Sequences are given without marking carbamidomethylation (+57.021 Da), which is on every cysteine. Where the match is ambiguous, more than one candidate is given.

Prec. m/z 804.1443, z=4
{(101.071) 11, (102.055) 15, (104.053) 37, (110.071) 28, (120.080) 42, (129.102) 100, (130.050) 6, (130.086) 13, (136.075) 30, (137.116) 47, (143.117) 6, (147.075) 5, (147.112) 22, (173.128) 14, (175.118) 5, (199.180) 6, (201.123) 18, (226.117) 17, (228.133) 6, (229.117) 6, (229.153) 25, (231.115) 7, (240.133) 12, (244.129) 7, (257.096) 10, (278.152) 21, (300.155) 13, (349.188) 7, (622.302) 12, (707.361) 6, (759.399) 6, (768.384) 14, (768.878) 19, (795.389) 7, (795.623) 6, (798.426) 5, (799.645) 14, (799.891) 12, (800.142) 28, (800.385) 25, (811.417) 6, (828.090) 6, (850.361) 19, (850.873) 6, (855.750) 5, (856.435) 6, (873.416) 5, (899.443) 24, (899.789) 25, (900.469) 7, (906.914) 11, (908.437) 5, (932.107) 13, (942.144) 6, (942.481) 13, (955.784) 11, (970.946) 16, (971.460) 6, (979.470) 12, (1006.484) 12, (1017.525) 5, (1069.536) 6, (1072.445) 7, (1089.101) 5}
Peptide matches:
1) [Acetyl]-TMDKSELVQKAKLAEQAERYDDMAAAMK (fairly high)
PTMs: acetylation on the N-terminus; Precursor mass error: -1.1 ppm; Explained intensity: 51%; From protein: 14-3-3 protein beta/alpha (YWHAB, P31946); Organism: Homo sapiens; Observed mass: 3212.548 Da; Order taken from the database: T1-D3, S5-K10, A14-D22
Fragment ions:
ion	m/z
y1+	147.112
y2+	278.152
y3+	349.188
y6+	622.302
y15++	850.361
y16++	906.914
y17++	970.946
y18++	1006.484
y24+++	899.443
y25+++	942.144
b23+++	908.437
b24+++	932.107
b25+++	955.784
b26+++	979.470
y1-H2O+	129.102
y1-NH3+	130.086
b2-H2O+	257.096
p-H2O++++	799.645
p-NH3++++	799.891
Q immonium	101.071
E immonium	102.055
M immonium	104.053
Y immonium	136.075
p-NH3++++ iso1	800.142
y25+++ iso1	942.481

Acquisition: Organism: Homo sapiens. The sample: material: cell lysate; method: SILAC, Q Exactive; silac pair: MCF-10A vs MCF-7. The peptides result from digestion with trypsin. Fragmentation method: HCD.